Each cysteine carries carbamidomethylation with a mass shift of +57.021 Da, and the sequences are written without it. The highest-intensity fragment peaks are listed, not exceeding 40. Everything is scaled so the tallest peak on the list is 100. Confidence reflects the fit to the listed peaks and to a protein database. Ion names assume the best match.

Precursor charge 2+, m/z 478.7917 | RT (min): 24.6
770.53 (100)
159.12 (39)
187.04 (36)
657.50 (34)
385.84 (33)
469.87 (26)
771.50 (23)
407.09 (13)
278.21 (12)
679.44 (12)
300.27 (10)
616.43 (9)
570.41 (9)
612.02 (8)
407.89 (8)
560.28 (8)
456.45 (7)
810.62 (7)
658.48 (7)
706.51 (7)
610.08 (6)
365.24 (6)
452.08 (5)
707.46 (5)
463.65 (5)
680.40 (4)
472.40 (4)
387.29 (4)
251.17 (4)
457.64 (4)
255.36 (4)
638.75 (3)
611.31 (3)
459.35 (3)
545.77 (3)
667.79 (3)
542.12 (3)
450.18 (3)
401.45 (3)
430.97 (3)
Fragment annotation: 456.45 is y4, 570.41 is y5, 657.50 is y6, 770.53 is y7, 385.84 is y7²⁺, 187.04 is b2, 300.27 is b3, 387.29 is b4, 810.62 is b8, 679.44 is b7-H2O, 159.12 is a2, 469.87 is precursor-H2O²⁺, 658.48 is y6 iso1, 771.50 is y7 iso1
Putative peptide: SVLSNPVLK [99%]
Formula: C43H77N11O13; Calculated monoisotopic mass: 955.5702 Da; Cleavages seen: 5 of 8; Organism: Trypanosoma brucei; Neutral mass: 955.569 Da; Stretches of unproven order: S1-V2, P6-L8

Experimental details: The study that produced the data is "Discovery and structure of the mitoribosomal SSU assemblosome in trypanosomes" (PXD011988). The sample was taken from Trypanosoma brucei brucei TREU927. Recorded for this sample: strain: TREU927; material: affinity-purified mitoribosomal small subunit assembly intermediate. The digestion used trypsin. For these measurements the instrument was LTQ Orbitrap Elite. Low-resolution MS/MS; allow 0.5 m/z on fragment masses.